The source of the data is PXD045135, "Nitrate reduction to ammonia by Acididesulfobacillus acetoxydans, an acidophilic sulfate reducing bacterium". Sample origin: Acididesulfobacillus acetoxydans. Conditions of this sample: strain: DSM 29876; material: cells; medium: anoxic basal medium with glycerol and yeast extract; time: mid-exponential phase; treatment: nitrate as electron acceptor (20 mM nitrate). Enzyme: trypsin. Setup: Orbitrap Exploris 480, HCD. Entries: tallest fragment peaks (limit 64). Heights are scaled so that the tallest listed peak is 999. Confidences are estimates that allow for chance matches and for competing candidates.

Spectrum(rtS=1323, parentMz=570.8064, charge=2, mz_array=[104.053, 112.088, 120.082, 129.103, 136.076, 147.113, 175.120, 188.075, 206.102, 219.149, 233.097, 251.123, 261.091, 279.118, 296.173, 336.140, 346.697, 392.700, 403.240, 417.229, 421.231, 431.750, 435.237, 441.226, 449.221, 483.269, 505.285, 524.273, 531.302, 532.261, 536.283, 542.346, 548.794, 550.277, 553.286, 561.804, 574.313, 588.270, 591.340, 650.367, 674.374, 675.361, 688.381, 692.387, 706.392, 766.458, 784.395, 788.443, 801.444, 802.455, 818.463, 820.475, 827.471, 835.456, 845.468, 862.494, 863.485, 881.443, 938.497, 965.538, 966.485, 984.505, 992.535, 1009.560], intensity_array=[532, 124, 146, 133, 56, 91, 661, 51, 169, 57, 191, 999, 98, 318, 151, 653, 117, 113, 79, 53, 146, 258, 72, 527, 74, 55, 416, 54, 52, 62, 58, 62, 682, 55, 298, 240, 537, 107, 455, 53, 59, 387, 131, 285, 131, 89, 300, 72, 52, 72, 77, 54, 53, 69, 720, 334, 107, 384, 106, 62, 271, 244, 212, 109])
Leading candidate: MFGLTPYRR (confidence 0.99)
Modified residues: none | Elemental formula: C52H81N15O12S | Bonds covered: 6 of 8 | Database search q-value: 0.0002 | From protein: Heat shock hsp20 proteins family profile (DEACI_2834, A0A8S0WZT9) | Species: Acididesulfobacillus acetoxydans | Neutral mass: 1139.598 Da
Ion assignments:
175.120,y(1)
591.340,y(4)
296.173,y(4)²⁺
692.387,y(5)
346.697,y(5)²⁺
403.240,y(6)²⁺
862.494,y(7)
431.750,y(7)²⁺
1009.560,y(8)
505.285,y(8)²⁺
279.118,b(2)
336.140,b(3)
449.221,b(4)
550.277,b(5)
966.485,b(8)
574.313,y(4)-NH3
674.374,y(5)-H2O
675.361,y(5)-NH3
788.443,y(6)-NH3
845.468,y(7)-NH3
992.535,y(8)-NH3
532.261,b(5)-H2O
251.123,a(2)
421.231,a(4)
938.497,a(8)
561.804,p-H2O²⁺
417.229,int PYR
104.053,imm M
112.088,imm R-NH3
120.082,imm F
136.076,imm Y